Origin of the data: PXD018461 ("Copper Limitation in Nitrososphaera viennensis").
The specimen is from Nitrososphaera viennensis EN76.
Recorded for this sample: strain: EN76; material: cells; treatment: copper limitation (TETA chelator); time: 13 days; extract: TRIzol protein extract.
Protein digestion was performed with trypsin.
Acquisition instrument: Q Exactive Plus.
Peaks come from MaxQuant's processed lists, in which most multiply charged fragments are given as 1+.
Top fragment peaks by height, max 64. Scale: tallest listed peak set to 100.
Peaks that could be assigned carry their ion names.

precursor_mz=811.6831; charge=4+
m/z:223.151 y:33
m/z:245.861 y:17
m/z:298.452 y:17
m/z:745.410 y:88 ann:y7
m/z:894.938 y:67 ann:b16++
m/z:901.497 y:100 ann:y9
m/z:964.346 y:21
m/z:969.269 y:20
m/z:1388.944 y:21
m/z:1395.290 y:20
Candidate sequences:
1) VGIDGKEYENDRAVEILSQLLGVGLEDLAK (0.60)